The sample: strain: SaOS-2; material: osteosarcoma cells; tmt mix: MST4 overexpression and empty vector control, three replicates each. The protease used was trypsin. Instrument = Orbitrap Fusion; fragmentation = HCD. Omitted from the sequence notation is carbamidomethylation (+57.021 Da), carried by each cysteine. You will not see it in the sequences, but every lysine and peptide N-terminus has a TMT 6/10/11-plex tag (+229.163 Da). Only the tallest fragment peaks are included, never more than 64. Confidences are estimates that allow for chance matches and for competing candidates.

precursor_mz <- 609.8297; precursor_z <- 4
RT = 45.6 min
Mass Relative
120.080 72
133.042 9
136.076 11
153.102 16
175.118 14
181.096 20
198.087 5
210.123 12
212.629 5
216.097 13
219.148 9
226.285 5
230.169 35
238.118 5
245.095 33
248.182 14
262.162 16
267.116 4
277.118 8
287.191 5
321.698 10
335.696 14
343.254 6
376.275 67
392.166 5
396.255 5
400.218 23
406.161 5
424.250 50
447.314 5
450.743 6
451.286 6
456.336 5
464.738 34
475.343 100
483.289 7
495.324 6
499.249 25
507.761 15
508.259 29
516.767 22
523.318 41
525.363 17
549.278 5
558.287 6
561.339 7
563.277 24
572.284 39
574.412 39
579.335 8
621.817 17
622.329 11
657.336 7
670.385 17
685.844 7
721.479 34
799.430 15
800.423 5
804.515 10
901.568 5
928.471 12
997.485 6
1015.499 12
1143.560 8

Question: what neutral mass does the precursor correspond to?
The m/z less the proton mass (1.00728), all multiplied by 4, is 2435.290 Da.

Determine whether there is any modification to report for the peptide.
Yes; oxidation on M14.

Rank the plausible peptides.
GHVFEESQVAGTPM[Oxidation]FVVK
Est. probability: 0.99
Other possibilities: none

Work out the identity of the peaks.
{"475.343": "y2", "120.080": "imm F", "376.275": "y1", "424.250": "b2", "523.318": "b3", "572.284": "b8^2+", "574.412": "y3", "230.169": "tag ion", "464.738": "b6^2+", "721.479": "y4", "245.095": "internal-PM[Oxidation]", "508.259": "b7^2+", "499.249": "b7-H2O^2+", "563.277": "b8-H2O^2+", "400.218": "b5^2+", "670.385": "b4", "621.817": "b9^2+", "262.162": "b3^2+", "799.430": "b5", "335.696": "b4^2+", "216.097": "internal-SQ", "928.471": "b6", "1015.499": "b7", "804.515": "y5-CH4SO", "1143.560": "b8", "277.118": "internal-FE", "483.289": "y6^2+", "657.336": "b10^2+", "685.844": "b11^2+", "495.324": "a3", "451.286": "y6-CH4SO^2+", "997.485": "b7-H2O", "287.191": "b1", "198.087": "internal-SQ-H2O", "901.568": "y6-CH4SO", "396.255": "a2", "212.629": "b2^2+", "406.161": "internal-FEE"}

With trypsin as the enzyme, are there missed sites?
No, none.

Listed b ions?
b1, b2, b3, b4, b5, b6, b7, b8, b9, b10 and b11.

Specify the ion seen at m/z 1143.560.
What appears at m/z 1143.560 is b8, namely the first 8 residues (GHVFEESQ), charge 1+.

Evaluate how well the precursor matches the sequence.
m/z calculated: 609.8304. Resulting error: -1.1 ppm.